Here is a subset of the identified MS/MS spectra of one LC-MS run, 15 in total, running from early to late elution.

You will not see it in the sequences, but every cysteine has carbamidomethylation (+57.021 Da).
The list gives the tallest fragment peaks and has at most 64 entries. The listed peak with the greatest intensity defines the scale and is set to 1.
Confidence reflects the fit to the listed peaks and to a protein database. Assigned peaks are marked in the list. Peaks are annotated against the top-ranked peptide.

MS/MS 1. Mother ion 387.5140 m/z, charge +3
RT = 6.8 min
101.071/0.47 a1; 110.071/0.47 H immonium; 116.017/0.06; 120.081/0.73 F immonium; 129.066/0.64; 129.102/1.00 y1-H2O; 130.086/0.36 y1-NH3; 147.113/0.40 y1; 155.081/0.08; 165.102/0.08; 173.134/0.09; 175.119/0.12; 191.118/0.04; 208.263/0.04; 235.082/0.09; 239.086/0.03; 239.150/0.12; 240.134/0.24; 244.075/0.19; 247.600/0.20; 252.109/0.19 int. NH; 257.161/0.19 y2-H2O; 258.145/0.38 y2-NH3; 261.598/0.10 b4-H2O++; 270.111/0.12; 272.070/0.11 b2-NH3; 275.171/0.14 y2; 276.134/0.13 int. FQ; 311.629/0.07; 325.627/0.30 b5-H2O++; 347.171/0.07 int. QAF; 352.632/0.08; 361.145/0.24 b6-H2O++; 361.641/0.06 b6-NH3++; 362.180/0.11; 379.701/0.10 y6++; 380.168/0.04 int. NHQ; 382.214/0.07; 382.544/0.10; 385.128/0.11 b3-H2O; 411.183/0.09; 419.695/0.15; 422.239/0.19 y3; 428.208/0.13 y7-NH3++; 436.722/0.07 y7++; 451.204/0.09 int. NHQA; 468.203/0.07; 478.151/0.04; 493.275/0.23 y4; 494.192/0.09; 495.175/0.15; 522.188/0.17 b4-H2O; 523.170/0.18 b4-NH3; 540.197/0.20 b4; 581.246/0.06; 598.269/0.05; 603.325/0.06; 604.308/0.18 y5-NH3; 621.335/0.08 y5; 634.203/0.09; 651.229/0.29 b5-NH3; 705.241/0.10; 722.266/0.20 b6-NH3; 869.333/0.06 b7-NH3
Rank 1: QCNHQAFQK, probability 99%
Organism: Homo sapiens | Neutral mass: 1159.520 Da

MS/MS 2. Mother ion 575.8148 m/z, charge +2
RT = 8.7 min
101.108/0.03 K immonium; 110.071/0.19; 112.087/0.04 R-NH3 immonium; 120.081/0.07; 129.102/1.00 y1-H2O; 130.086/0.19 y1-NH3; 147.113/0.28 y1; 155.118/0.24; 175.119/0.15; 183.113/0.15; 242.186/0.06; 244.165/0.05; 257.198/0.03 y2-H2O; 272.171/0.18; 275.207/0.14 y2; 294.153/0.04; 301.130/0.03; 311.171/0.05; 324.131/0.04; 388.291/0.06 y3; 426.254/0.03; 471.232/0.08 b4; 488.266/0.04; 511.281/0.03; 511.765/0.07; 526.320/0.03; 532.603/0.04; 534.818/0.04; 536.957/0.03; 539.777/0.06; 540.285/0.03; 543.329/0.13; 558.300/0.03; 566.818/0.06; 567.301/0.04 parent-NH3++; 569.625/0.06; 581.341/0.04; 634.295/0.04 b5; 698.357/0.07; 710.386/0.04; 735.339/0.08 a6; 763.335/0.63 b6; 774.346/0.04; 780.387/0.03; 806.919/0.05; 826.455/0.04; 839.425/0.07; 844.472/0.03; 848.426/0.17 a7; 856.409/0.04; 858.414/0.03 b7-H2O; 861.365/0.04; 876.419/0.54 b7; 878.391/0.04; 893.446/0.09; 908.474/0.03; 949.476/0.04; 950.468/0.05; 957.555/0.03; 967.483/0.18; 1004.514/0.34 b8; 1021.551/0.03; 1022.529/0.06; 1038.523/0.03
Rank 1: AQRDYELKK, probability 99%
Organism: Homo sapiens | Neutral mass: 1149.615 Da

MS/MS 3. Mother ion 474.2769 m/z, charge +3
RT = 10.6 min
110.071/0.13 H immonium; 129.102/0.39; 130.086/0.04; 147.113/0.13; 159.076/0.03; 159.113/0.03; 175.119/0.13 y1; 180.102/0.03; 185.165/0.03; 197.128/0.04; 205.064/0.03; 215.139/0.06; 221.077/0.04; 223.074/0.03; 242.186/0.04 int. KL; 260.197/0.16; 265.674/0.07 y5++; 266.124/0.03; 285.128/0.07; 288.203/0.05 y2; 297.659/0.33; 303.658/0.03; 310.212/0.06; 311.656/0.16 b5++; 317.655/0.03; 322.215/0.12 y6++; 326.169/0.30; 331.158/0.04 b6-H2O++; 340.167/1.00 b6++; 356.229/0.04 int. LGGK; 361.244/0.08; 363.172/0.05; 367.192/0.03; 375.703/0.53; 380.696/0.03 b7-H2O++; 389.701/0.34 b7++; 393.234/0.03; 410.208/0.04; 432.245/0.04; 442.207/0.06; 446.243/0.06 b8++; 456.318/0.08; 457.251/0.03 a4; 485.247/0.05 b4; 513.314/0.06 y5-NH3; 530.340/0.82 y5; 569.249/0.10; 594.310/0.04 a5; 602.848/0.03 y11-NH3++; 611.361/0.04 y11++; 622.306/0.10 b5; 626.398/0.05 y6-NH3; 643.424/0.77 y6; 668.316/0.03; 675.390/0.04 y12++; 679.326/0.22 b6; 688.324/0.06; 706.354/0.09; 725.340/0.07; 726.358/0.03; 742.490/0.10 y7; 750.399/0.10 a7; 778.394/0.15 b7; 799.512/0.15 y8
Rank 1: AQREHGVLGGKLR, probability 99%
Organism: Homo sapiens | Neutral mass: 1419.809 Da

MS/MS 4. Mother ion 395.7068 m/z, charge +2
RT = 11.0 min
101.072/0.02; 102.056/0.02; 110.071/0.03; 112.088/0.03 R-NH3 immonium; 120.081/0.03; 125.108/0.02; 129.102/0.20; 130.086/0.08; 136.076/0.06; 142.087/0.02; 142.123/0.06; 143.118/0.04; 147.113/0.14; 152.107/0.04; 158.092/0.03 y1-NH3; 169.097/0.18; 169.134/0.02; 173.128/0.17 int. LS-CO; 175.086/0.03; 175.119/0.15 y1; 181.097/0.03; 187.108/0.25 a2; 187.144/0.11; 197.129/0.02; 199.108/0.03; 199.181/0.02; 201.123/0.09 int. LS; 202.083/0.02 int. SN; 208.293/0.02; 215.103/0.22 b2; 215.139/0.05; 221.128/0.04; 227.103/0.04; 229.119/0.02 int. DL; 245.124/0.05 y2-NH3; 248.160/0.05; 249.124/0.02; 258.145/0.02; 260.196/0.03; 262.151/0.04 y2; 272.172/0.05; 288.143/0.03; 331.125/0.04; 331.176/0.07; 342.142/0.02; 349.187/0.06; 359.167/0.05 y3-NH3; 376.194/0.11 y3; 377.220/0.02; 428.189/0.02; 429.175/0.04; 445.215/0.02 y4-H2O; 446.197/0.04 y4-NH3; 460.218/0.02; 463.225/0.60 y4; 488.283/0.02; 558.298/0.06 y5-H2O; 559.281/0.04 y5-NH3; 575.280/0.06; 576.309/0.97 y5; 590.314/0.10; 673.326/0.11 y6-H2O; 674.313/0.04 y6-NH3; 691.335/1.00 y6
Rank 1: VDLSNSR, probability 99%
Organism: Homo sapiens | Neutral mass: 789.399 Da

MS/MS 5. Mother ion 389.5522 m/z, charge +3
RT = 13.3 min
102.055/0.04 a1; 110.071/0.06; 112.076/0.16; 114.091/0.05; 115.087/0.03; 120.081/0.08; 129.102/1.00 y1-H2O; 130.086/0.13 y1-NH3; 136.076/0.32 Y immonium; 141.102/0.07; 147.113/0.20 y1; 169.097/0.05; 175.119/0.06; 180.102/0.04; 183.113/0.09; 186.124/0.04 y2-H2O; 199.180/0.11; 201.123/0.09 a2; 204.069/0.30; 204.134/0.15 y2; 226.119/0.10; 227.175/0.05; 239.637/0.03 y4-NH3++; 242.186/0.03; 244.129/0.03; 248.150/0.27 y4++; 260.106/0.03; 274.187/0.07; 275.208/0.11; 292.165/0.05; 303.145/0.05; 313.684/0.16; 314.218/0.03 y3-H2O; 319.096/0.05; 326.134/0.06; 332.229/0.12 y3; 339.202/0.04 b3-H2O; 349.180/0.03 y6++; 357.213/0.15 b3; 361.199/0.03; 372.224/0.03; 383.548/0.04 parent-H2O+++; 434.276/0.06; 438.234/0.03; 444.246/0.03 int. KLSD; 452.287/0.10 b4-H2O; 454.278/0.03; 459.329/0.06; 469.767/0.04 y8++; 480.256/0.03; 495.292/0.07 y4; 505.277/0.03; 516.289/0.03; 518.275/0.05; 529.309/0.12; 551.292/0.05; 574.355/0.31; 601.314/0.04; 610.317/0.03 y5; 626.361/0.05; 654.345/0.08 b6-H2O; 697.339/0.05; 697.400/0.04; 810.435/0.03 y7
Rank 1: EVKLSDYKGK, probability 99%
Organism: Homo sapiens | Neutral mass: 1165.635 Da

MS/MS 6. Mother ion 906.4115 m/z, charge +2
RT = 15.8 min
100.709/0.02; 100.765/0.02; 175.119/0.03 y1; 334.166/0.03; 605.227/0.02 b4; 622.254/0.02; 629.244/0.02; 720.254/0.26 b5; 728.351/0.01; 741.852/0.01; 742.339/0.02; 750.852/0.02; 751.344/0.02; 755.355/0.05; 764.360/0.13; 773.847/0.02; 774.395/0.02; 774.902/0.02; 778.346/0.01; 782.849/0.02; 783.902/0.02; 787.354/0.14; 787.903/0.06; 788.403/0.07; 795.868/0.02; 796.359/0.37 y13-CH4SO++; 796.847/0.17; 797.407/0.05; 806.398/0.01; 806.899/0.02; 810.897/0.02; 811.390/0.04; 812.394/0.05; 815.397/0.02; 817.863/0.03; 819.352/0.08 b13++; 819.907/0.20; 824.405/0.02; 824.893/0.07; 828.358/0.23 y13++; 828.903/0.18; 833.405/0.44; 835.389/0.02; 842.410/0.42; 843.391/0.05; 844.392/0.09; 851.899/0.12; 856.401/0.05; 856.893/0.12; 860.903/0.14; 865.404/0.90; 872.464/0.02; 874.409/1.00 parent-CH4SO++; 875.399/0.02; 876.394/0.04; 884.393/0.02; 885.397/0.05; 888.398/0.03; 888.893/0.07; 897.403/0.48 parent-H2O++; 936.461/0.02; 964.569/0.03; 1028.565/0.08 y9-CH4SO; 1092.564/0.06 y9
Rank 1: RCCQDGVTRLPM[Oxidation]M[Oxidation]R, probability 90%
Neutral mass: 1810.808 Da

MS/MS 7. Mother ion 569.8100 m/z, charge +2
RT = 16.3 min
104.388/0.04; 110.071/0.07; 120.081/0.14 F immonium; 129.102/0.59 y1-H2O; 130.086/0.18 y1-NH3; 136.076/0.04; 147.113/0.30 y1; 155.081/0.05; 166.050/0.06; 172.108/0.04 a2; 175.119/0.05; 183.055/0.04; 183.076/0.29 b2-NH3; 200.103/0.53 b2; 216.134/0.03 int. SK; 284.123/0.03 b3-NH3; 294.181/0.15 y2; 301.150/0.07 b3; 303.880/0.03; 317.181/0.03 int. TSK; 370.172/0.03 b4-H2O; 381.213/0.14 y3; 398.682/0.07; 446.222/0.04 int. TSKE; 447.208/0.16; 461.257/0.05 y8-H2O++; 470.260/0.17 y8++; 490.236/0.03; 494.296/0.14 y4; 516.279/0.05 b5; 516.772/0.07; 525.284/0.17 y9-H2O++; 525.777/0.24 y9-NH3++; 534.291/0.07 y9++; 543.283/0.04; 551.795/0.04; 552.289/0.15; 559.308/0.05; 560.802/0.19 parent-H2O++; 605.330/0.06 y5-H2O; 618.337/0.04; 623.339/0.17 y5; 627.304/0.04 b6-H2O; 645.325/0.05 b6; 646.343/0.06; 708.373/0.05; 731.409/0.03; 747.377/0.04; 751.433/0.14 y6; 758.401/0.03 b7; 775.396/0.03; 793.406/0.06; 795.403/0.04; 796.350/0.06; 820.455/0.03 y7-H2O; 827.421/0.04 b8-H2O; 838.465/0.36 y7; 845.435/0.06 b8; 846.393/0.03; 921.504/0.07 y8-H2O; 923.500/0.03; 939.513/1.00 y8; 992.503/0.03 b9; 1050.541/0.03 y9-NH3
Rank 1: AQTSKELSFK, probability 99%
Organism: Homo sapiens | Neutral mass: 1137.605 Da

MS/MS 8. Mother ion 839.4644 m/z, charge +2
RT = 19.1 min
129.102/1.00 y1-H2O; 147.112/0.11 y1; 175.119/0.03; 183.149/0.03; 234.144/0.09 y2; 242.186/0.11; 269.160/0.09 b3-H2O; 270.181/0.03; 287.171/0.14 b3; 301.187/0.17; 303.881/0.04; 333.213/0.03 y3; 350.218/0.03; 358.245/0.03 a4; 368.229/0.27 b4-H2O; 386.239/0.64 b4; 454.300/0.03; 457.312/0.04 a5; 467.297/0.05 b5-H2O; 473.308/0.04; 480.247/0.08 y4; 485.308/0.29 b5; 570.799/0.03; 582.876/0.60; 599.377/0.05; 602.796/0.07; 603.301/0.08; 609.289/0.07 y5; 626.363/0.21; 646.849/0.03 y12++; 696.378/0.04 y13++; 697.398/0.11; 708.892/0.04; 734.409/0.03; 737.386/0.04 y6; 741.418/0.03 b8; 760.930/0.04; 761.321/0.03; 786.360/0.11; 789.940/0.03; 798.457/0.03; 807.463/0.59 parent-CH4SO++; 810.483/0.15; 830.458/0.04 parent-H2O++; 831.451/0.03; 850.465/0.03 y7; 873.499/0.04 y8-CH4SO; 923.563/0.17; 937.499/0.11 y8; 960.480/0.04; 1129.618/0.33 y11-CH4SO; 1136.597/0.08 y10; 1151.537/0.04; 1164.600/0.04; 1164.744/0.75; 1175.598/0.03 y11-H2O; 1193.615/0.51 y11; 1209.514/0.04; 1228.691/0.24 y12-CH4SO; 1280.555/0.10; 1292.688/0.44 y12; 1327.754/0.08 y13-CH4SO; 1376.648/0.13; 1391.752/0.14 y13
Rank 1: GTKVVGAQSLKEM[Oxidation]VSK, probability 99%
Organism: Homo sapiens | Neutral mass: 1676.914 Da

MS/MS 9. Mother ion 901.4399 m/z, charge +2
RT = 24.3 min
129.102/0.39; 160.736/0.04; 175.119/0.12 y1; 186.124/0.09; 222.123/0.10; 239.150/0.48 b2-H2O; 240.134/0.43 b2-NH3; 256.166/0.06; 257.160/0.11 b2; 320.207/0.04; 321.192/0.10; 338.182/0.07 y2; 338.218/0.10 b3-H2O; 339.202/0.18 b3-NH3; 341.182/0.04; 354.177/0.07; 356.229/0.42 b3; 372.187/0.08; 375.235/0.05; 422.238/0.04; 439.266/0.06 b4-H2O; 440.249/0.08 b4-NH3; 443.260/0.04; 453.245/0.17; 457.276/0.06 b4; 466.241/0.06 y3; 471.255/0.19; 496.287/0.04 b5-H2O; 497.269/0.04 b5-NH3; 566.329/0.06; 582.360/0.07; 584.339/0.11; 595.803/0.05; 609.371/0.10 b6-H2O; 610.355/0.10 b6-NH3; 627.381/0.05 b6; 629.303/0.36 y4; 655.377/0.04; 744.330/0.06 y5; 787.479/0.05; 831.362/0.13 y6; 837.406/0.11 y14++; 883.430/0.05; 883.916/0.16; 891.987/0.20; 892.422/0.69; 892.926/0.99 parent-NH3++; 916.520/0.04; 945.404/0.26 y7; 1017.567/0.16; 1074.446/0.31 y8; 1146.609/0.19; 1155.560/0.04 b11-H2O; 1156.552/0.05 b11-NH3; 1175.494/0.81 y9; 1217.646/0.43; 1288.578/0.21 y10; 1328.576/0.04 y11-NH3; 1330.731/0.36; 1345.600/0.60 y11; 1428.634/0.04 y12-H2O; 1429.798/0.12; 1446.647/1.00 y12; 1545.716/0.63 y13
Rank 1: QKVTGLTENSDYQYR, probability 99%
Organism: Homo sapiens | Neutral mass: 1800.865 Da

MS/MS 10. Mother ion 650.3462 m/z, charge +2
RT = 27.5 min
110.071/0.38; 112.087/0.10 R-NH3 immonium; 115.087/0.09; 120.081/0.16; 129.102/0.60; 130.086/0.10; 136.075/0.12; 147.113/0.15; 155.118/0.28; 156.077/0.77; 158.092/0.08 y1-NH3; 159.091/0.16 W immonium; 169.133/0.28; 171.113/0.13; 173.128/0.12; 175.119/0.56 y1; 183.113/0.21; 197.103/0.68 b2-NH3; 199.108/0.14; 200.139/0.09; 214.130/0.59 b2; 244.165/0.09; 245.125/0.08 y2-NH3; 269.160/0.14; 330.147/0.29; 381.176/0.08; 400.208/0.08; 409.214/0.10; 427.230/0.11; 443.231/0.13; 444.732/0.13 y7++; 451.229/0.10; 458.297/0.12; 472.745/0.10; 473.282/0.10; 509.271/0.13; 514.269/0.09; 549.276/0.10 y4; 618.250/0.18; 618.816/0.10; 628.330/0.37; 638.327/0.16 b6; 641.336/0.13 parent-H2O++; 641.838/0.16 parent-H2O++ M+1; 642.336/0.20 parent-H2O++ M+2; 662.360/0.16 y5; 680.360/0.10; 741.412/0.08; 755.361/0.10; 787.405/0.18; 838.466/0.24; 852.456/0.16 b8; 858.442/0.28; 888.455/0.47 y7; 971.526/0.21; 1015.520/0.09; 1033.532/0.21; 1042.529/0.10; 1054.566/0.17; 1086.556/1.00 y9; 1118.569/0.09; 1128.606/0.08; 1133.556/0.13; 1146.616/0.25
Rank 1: GRPTPEITWSR, probability 99%
Organism: Homo sapiens | Neutral mass: 1298.678 Da

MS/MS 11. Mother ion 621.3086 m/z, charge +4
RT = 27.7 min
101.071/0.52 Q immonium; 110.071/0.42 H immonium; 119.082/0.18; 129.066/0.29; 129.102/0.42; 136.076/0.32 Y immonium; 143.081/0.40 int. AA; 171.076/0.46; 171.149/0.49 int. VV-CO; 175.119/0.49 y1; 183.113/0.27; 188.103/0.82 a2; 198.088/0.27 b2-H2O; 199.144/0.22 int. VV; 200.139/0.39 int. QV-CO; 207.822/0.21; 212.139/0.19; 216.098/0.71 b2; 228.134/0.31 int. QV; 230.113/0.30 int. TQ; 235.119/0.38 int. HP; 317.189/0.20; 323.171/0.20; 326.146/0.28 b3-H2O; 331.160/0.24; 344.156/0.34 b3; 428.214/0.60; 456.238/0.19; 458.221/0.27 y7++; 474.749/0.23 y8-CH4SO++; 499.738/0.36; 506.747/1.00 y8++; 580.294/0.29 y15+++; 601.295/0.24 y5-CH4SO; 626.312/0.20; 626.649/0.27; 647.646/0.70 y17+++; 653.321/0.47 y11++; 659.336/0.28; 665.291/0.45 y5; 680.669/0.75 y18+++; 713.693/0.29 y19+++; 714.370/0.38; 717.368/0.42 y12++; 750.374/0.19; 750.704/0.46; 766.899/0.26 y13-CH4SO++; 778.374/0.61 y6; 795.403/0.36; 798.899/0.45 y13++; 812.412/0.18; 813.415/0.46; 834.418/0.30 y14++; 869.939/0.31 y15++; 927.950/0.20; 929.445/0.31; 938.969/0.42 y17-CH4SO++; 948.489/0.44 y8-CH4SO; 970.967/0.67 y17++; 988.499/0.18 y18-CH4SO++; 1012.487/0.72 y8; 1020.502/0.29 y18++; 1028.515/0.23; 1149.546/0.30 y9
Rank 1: NTQVVSDAAYKGVHPHIVEM[Oxidation]DR, probability 99%
Organism: Homo sapiens | Neutral mass: 2481.205 Da

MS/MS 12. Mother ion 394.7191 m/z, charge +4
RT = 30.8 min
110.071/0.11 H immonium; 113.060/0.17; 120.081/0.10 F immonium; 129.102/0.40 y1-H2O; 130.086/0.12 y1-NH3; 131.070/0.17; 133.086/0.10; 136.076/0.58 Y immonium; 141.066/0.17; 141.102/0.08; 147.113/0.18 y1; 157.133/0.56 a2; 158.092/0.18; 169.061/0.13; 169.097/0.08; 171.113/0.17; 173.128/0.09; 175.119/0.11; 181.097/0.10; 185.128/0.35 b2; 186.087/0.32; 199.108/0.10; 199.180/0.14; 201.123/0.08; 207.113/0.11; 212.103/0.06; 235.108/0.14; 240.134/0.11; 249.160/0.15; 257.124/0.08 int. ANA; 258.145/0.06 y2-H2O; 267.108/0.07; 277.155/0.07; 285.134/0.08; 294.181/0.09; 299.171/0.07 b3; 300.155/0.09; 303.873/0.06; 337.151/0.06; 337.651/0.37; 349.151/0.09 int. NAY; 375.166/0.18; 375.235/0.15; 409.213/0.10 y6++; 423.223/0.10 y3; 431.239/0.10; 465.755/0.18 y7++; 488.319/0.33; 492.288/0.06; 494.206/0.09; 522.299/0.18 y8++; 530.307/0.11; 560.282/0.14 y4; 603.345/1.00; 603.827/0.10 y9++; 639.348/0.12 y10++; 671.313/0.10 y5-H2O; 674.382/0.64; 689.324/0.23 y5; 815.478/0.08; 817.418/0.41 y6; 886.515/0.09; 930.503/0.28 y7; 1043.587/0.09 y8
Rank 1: IANAYIIKEHFEK, probability 99%
Organism: Homo sapiens | Neutral mass: 1574.847 Da

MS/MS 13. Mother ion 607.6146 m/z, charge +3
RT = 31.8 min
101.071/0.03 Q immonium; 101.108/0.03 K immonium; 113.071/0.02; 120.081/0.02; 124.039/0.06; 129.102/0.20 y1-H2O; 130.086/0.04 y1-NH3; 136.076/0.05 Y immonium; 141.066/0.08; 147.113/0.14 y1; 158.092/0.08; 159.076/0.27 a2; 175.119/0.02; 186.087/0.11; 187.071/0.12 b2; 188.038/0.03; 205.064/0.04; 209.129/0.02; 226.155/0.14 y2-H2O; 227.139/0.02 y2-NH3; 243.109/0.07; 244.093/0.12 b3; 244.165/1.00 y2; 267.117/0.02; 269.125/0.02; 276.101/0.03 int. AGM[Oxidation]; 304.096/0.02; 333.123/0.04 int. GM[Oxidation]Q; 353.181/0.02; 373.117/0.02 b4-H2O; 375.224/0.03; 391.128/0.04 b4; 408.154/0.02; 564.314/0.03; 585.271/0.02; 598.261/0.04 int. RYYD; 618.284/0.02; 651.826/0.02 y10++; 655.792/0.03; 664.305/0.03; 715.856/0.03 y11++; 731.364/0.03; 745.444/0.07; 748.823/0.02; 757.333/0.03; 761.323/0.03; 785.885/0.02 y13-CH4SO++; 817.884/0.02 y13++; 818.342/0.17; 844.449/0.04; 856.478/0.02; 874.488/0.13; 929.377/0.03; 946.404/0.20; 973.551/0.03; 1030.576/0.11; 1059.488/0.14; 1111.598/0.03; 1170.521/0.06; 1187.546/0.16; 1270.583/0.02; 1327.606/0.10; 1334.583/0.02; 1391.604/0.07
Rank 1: DAGM[Oxidation]QLQGYRYYDPK, probability 90%
Organism: Homo sapiens | Neutral mass: 1819.822 Da

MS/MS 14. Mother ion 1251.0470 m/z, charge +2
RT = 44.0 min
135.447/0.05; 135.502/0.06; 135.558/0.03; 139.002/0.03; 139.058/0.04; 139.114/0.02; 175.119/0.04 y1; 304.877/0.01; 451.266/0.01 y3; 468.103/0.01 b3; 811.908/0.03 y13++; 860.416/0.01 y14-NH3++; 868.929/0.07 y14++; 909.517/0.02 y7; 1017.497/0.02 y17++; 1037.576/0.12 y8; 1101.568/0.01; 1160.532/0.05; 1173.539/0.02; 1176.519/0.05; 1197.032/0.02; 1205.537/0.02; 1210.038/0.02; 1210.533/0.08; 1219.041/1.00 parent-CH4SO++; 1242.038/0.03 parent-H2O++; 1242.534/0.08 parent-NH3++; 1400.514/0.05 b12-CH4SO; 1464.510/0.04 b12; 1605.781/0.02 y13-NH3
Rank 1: CM[Oxidation]CPAENPGCRDQPFTILYR, probability 90%
Organism: Homo sapiens | Neutral mass: 2500.079 Da

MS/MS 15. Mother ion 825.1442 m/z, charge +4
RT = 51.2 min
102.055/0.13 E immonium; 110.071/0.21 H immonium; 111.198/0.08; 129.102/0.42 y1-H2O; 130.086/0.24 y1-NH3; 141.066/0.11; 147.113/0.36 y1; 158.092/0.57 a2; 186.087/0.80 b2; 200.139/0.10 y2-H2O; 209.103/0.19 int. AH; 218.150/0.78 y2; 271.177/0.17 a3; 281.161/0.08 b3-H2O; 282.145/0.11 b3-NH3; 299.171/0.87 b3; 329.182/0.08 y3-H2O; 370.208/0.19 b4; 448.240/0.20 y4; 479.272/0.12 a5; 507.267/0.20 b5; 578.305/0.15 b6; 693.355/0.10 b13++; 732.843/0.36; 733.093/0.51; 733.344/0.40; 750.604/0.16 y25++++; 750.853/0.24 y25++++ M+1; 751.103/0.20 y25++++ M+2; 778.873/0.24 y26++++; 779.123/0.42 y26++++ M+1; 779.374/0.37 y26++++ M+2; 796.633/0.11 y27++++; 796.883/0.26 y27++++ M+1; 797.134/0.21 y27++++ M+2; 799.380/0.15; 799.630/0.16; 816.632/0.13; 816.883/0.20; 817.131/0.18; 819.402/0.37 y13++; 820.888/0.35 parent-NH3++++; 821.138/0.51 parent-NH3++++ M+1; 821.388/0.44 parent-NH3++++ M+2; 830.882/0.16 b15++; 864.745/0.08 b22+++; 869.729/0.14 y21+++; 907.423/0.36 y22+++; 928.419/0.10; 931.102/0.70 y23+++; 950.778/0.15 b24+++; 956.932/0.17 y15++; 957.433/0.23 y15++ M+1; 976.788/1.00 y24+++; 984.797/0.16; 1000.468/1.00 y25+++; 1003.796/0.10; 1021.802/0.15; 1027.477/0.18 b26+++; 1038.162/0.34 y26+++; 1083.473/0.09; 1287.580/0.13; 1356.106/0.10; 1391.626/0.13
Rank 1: NALAHALQSARHDCDLLREQYEEETEAK, probability 90%
Neutral mass: 3296.548 Da

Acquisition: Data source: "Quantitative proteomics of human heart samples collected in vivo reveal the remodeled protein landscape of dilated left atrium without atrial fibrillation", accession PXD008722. Species: Homo sapiens. Sample conditions: material: right atrium biopsy; clinical group: mitral valve regurgitation; fraction: 1. Proteins were cut into peptides with trypsin. These are HCD spectra acquired on Q Exactive.